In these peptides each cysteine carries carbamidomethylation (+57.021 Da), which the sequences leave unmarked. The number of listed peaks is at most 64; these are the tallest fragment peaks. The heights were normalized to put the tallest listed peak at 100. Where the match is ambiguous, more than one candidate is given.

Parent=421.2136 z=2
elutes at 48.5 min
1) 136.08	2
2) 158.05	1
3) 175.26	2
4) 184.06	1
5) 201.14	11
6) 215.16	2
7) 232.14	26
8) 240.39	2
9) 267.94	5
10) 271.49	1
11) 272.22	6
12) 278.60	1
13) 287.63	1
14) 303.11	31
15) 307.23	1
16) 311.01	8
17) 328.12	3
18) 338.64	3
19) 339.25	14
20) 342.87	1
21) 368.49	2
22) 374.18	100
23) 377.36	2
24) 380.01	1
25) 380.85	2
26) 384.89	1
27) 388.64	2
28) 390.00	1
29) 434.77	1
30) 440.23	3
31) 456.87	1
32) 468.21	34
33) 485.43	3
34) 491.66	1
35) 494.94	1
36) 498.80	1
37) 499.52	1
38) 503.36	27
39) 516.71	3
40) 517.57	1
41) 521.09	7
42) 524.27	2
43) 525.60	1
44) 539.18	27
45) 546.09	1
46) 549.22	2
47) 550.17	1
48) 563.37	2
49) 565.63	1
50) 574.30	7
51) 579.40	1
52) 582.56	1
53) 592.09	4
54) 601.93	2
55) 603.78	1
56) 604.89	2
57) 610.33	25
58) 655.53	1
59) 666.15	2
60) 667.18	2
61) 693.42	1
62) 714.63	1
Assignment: (-17.03)-QGVAEAAGR
Probability correct: 0.99
Runners-up: none found
Modifications: cyclisation to pyroglutamate on the N-terminus | Precursor mass error: +4.4 ppm | Explained intensity: 77% | Cleavages seen: 6 of 8 | Stretches of unproven order: Q1-V3
Fragment annotation:
175.26,y1
232.14,y2
267.94,b3
303.11,y3
339.25,b4
374.18,y4
440.23,a5
468.21,b5
485.43,y5-H2O
503.36,y5
521.09,b6-H2O
539.18,b6
574.30,y6
610.33,b7
667.18,b8

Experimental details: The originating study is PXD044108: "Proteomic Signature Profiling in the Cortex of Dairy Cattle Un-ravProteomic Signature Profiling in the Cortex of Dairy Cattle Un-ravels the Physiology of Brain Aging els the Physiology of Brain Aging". Source organism: Bos taurus. Conditions of this sample: material: brain cortex; health: healthy; treatment: aged (16-24 years). Enzyme: trypsin. Acquisition: CID on LTQ Orbitrap. The fragment scans are low resolution (about ±0.5 m/z).